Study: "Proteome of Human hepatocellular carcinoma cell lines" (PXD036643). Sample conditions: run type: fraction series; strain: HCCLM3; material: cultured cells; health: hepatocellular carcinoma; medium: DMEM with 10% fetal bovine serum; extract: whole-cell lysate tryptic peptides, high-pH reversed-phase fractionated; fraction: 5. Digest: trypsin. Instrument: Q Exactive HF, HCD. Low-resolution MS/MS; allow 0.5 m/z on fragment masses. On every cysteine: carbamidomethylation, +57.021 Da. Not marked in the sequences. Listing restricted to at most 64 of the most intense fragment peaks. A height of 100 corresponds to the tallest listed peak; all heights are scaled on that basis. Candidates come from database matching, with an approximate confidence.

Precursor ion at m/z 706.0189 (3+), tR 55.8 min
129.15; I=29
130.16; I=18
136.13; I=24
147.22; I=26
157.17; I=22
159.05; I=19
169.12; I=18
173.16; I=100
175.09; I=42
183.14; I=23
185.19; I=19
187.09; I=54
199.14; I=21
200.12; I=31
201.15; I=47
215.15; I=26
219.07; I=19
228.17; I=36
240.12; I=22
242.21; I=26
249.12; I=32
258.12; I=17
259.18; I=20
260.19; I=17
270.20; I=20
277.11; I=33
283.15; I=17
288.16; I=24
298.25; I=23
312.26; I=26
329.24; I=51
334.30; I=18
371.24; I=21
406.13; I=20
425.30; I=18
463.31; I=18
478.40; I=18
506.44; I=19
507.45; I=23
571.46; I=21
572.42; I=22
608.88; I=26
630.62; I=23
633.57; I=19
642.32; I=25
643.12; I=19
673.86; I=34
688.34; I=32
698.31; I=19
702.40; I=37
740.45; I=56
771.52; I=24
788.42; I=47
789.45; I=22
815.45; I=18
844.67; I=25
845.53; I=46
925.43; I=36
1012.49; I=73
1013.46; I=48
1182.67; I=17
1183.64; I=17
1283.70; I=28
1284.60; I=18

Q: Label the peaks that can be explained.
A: {"157.17": "y1-H2O", "173.16": "a2", "175.09": "y1", "183.14": "b2-H2O", "201.15": "b2", "312.26": "y2", "329.24": "b3", "425.30": "y3", "463.31": "y7^2", "572.42": "y4", "642.32": "y11^2", "771.52": "y13^2", "788.42": "y6", "789.45": "y6+i", "815.45": "b7-H2O", "925.43": "y7", "1012.49": "y8", "1013.46": "y8+i", "1182.67": "y10", "1283.70": "y11", "1284.60": "y11+i"}

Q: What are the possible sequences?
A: SLQVFEETGISHSEFLHR
How sure: firm
Alternatives: n/a